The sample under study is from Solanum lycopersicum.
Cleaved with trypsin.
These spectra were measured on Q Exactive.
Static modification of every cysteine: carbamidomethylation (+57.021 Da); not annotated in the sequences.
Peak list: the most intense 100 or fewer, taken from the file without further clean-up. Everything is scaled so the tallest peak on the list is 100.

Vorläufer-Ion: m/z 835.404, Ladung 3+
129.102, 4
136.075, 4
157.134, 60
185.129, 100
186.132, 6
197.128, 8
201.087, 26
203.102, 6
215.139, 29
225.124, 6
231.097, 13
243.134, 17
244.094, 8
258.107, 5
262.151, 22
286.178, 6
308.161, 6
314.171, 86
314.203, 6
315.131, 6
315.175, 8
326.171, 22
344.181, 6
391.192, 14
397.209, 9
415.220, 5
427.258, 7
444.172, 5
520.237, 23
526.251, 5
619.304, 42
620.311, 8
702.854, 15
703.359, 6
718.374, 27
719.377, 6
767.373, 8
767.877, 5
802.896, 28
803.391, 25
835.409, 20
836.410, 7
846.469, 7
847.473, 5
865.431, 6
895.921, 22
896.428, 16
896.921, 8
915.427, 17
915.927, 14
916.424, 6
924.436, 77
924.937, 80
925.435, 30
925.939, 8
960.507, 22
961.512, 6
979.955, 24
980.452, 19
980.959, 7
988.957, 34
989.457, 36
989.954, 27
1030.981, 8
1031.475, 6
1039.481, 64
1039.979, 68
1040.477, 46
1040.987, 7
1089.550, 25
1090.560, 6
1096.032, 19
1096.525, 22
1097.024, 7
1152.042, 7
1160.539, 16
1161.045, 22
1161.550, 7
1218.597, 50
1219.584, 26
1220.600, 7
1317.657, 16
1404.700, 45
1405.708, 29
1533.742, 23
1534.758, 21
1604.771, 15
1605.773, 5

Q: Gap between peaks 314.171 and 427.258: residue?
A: The residue matching the gap of 113.087 is leucine or isoleucine (L/I), residue mass 113.084.

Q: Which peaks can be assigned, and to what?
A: 262.151 y2+ +SR, 391.192 y3+ +E, 520.237 y4+ +E, 619.304 y5+ +V, 718.374 y6+ +V, 846.469 y7+ +K, 960.507 y8+ +N, 1089.550 y9+ +E, 1218.597 y10+ +E, 1317.657 y11+ +V, 1404.700 y12+ +S, 702.854 y12++, 1533.742 y13+ +E, 767.373 y13++, 1604.771 y14+ +A, 802.896 y14++, 895.921 y16++ +GE, 924.436 y17++ +G, 988.957 y18++ +E, 1039.481 y19++ +T, 1096.032 y20++ +L, 1160.539 y21++ +E, 185.129 b2+ +LA, 314.171 b3+ +E, 427.258 b4+ +L, 415.220 y7-NH3++, 915.427 y17-H2O++, 979.955 y18-H2O++, 1152.042 y21-NH3++, 157.134 a2+, 286.178 a3+, 835.409 precursor+++, 197.128 internal-LT-H2O, 201.087 internal-AE, 203.102 internal-TE-CO, 215.139 internal-LT, 225.124 internal-EL-H2O, 231.097 internal-TE, 243.134 internal-EL, 244.094 internal-EN, 258.107 internal-GEA, 315.131 internal-GGEA, 326.171 internal-ELT-H2O, 344.181 internal-ELT, 186.132 b2+ iso1, 315.175 b3+ iso1, 620.311 y5+ iso1, 703.359 y12++ iso1, 719.377 y6+ iso1, 767.877 y13++ iso1, 803.391 y14++ iso1, 847.473 y7+ iso1, 896.428 y16++ iso1, 915.927 y17-H2O++ iso1, 916.424 y17-H2O++ iso2, 924.937 y17++ iso1, 925.435 y17++ iso2, 925.939 y17++ iso3, 961.512 y8+ iso1, 980.452 y18-H2O++ iso1, 980.959 y18-H2O++ iso2, 989.457 y18++ iso1, 989.954 y18++ iso2, 1039.979 y19++ iso1, 1040.477 y19++ iso2, 1040.987 y19++ iso3, 1090.560 y9+ iso1, 1096.525 y20++ iso1, 1097.024 y20++ iso2, 1161.045 y21++ iso1, 1161.550 y21++ iso2, 1405.708 y12+ iso1, 1534.758 y13+ iso1, 1605.773 y14+ iso1

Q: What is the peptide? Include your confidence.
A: LAELTEGGEAESVEENKVVEESR - 99%

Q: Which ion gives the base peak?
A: That's b2+ at m/z 185.129, in other words the first 2 residues (LA), charge 1+.

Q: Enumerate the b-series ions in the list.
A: b2, b3 and b4.

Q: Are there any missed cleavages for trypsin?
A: Total missed: 1 (after K17).

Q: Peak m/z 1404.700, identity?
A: The peak at m/z 1404.700 comes from y12+, that is, the last 12 residues (SVEENKVVEESR), charge 1+.